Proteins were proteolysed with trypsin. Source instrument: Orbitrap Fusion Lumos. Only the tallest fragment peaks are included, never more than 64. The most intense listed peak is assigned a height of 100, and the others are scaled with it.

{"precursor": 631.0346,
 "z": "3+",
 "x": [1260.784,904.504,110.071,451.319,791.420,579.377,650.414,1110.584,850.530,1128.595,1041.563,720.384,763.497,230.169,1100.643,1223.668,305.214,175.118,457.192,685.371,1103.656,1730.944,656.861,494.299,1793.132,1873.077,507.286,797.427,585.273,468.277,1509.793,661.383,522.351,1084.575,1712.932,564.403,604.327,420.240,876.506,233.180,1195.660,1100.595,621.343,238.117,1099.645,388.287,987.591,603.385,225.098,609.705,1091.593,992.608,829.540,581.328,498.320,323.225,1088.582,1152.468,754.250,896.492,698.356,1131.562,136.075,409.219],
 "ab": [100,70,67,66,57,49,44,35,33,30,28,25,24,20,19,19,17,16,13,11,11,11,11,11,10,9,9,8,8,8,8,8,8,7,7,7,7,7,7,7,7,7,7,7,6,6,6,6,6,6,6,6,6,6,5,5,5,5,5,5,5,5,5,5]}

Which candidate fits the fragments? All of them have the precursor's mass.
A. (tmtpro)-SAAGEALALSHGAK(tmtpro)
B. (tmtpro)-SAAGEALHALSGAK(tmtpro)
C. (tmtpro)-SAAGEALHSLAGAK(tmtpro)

Choice C, (tmtpro)-SAAGEALHSLAGAK(tmtpro). Looking at matched b and y ions, we get 10 for A, 12 for B and 16 for C.

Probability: 99%
Interpreted peaks: Imm-H 110.071, internal HS 225.098, intact tag 305.214, internal ALHS 409.219, y1 451.319, y7++ 494.299, y2 522.351, y3 579.377, b10++ 621.343, y4 650.414, b11++ 656.861, b12++ 685.371, b5 720.384, y5 763.497, b6 791.420, y6 850.530, a7 876.506, b7 904.504, y7 987.591, b8 1041.563, a9 1100.595, b9-H2O 1110.584, b9 1128.595, b10-H2O 1223.668